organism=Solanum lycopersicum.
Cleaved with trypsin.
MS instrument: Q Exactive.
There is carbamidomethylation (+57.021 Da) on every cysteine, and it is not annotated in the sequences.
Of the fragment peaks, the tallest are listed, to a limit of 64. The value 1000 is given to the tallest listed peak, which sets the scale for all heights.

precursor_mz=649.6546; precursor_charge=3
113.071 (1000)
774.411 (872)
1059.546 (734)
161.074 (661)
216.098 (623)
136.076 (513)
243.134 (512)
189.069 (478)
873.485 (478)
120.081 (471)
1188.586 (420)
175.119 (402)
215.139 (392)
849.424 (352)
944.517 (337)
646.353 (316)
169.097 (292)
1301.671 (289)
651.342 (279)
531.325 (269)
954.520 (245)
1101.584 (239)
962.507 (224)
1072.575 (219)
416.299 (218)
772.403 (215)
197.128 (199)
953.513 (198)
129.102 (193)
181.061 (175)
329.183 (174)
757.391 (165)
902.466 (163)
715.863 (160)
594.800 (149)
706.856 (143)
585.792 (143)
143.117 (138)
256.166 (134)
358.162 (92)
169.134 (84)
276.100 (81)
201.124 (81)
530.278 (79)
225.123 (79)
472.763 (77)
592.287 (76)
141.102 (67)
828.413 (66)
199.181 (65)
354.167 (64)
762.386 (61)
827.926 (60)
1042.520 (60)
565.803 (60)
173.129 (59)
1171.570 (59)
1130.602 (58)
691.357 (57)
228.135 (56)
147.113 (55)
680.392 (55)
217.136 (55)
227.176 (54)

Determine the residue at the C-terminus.
R = arginine.

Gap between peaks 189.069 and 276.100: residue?
The match is serine (S): gap 87.031, residue mass 87.032.

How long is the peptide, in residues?
17 residues in total.

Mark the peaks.
161.07 a2; 175.12 y1; 189.07 b2; 215.14 internal-LE-CO; 216.10 internal-SQ; 225.12 internal-LE-H2O; 228.14 internal-VQ; 243.13 internal-LE; 276.10 b3; 329.18 internal-SQL; 358.16 internal-LED; 416.30 y3; 472.76 y8++; 530.28 y9++; 531.33 y4; 585.79 y10-H2O++; 594.80 y10++; 646.35 y5; 651.34 y11++; 706.86 y12-H2O++; 715.86 y12++; 757.39 y6-NH3; 772.40 y13++; 774.41 y6; 827.93 y14-NH3++; 873.49 y7; 944.52 y8; 1042.52 y9-NH3; 1059.55 y9; 1171.57 y10-NH3; 1188.59 y10; 1301.67 y11

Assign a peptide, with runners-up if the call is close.
GMSQLELEDAVQDDLKR
Confidence in the match: 0.99
Other possibilities: none